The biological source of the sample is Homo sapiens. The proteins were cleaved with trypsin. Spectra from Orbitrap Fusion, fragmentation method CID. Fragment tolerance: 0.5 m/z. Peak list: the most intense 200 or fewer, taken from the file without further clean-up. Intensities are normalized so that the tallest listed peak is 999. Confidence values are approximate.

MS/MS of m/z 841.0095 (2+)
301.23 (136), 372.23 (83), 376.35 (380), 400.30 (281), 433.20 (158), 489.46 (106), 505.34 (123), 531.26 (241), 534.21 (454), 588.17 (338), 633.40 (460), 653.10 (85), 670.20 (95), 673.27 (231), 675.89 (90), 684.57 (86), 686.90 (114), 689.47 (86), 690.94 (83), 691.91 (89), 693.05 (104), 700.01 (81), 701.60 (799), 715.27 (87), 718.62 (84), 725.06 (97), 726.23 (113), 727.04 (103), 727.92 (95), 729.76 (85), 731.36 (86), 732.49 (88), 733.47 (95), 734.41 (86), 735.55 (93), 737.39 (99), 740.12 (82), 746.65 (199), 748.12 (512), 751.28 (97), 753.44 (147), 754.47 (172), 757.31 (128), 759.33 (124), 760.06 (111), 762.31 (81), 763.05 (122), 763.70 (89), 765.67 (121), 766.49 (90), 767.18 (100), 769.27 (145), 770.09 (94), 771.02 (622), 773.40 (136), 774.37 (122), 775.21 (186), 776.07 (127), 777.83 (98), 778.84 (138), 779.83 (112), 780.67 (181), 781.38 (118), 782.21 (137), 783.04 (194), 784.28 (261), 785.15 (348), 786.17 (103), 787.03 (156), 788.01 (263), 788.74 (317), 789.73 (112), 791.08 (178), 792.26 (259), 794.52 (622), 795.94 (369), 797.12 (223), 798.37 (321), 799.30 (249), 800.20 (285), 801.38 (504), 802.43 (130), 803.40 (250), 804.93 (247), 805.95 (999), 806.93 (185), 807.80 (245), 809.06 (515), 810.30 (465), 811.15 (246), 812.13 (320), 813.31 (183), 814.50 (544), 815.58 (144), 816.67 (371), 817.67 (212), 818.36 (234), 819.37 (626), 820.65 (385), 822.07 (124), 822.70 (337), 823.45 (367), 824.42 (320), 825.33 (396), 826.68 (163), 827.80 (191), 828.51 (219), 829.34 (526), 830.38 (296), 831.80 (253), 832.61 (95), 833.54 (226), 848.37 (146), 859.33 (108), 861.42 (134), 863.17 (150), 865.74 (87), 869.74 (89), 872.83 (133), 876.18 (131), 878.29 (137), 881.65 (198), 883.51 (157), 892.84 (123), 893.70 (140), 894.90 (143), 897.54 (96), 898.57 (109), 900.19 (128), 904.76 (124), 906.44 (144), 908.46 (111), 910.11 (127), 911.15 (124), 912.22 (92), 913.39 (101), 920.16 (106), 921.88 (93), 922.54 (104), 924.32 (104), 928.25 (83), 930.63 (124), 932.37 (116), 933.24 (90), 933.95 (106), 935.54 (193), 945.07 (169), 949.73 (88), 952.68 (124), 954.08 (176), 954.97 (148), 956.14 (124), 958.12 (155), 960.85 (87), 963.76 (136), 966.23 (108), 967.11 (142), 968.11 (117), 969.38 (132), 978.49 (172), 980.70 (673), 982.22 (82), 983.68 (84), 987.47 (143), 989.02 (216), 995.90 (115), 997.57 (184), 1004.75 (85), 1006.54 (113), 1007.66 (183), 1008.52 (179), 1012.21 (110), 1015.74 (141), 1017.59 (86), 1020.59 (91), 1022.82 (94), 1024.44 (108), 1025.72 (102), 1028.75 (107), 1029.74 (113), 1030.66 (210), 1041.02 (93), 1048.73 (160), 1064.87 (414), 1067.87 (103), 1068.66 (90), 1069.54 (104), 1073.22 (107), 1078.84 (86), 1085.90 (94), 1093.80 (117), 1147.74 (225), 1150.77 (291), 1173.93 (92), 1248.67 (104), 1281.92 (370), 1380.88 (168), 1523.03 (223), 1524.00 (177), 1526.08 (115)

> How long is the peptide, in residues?
The peptide is 12 residues long.

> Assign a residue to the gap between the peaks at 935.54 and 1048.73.
The difference is 113.19, which corresponds to leucine or isoleucine (L/I), residue mass 113.08.

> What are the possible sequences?
[+229.1629]-AVMGIFSLVTGK[+229.1629] (firm, 99%)

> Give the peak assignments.
376.35 → y1
534.21 → y3
633.40 → y4
746.65 → y5
833.54 → y6
980.70 → y7
1093.80 → y8
1150.77 → y9
1281.92 → y10
1380.88 → y11
301.23 → b1
400.30 → b2
531.26 → b3
588.17 → b4
701.60 → b5
935.54 → b7
1048.73 → b8
1147.74 → b9
1248.67 → b10
1030.66 → b8-18

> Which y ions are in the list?
y1, y3, y4, y5, y6, y7, y8, y9, y10 and y11.

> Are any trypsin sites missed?
Zero.

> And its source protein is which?
Glutamine-dependent NAD(+) synthetase (NADSYN1, Q6IA69), residues 453 to 464.

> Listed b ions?
b1, b2, b3, b4, b5, b7, b8, b9 and b10.